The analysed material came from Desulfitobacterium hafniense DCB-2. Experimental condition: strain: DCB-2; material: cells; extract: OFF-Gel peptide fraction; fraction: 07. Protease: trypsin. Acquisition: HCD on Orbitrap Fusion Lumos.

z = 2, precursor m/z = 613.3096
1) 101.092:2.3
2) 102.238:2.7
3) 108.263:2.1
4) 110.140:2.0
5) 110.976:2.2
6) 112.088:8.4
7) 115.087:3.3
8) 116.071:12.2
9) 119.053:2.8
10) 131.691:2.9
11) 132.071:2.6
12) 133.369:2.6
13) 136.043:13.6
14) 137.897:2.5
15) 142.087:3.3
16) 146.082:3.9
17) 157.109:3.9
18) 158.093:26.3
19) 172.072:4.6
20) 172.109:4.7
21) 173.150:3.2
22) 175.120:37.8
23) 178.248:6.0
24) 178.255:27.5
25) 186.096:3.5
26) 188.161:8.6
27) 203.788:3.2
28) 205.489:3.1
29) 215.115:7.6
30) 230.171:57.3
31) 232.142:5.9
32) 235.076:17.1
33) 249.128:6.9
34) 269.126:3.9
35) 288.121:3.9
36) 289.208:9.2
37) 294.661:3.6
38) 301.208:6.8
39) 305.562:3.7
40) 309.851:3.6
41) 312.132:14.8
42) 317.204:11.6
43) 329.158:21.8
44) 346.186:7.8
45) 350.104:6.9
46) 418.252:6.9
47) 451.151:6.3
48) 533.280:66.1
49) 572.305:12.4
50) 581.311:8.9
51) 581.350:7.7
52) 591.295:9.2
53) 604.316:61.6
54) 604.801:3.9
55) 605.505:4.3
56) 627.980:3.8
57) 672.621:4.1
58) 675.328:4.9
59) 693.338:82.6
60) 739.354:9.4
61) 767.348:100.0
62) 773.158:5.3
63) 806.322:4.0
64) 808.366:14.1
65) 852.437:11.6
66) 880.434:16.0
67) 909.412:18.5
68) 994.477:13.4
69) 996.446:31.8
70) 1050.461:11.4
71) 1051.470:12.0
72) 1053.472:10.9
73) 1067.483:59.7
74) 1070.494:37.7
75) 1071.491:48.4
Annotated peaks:
m/z 767.348: b5
m/z 693.338: y6
m/z 533.280: b3
m/z 604.316: b4
m/z 230.171: intact tag
m/z 175.120: y1
m/z 158.093: y1-NH3
m/z 329.158: y3-NH3
m/z 909.412: y8
m/z 235.076: internal AM[+31.9898]
m/z 880.434: b6
m/z 808.366: y7
m/z 994.477: b7
m/z 852.437: a6
m/z 317.204: b1
m/z 739.354: a5
m/z 289.208: a1
m/z 112.088: Imm-R-NH3
m/z 346.186: y3
m/z 215.115: y2-NH3
m/z 350.104: internal DAM[+31.9898]
m/z 418.252: b2
m/z 451.151: internal TDAM[+31.9898]
m/z 232.142: y2
m/z 172.072: internal NG
m/z 288.121: internal TDA
m/z 157.109: y1-H2O
m/z 604.801: p-NH3 2+
Top hit: [+229.1629]-STDAM[+31.9898]INGR (90%)
Modified residues: a TMT 6/10/11-plex tag on the N-terminus and dioxidation on M5
Calculated monoisotopic mass: 1224.5971 Da
Precursor error: +6.1 ppm
Share of listed intensity explained: 59%
Bond coverage: 8 of 8
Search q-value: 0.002
Species: Desulfitobacterium hafniense
Observed mass: 1224.605 Da
Residues whose order the peaks leave open: none